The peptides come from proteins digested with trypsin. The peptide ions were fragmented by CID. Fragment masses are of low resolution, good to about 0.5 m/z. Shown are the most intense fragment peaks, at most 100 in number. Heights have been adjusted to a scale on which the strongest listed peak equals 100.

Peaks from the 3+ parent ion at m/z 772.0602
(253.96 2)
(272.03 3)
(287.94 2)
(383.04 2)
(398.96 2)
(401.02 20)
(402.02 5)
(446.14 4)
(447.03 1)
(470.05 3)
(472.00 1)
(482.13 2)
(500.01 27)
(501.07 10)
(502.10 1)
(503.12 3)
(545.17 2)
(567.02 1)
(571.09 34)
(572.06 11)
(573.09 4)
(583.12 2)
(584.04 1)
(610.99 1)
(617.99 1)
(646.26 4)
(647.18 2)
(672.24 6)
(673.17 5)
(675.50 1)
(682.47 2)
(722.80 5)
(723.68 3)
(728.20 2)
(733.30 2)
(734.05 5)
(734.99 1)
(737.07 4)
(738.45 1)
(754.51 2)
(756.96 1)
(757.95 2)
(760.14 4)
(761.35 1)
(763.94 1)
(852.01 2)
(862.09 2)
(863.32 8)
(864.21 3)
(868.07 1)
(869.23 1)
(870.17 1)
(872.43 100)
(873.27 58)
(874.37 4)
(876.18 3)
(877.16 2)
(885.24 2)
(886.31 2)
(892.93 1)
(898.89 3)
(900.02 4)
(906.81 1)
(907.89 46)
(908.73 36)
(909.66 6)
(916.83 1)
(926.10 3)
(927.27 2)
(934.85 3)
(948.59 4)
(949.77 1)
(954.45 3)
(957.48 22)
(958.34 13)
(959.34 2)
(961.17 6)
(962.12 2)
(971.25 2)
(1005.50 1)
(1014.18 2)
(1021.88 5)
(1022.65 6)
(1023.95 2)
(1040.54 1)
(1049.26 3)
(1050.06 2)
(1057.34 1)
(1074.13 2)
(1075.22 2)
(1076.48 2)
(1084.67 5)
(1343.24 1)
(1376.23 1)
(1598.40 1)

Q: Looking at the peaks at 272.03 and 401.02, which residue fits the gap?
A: Gap 128.99: glutamate (E), residue mass 129.04.

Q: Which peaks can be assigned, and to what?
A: 872.43 y16++, 907.89 y17++, 571.09 b6, 500.01 b5, 957.48 y18++, 401.02 b4, 572.06 b6 13C, 501.07 b5 13C, 863.32 y16-H2O++, 672.24 y12++, 1021.88 y19++, 1084.67 b21++, 402.02 b4 13C, 722.80 y13++, 446.14 y4, 646.26 y6, 934.85 b18++, 898.89 y17-H2O++, 272.03 b3, 503.12 y9++, 647.18 y6 13C, 383.04 b4-H2O, 447.03 y4 13C

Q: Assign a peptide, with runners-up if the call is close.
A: [+42.0106]-ASAEVAPTTTPLQETETVEVAK
Posterior probability: 0.99

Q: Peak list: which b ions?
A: b3, b4, b5, b6, b18 and b21.

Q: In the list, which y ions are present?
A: y4, y6, y9, y12, y13, y16, y17, y18 and y19.

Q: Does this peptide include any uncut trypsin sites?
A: No site was missed.

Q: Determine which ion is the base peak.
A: The ion observed at m/z 872.43 is y16++. It represents the last 16 residues (PTTTPLQETETVEVAK), charge 2+.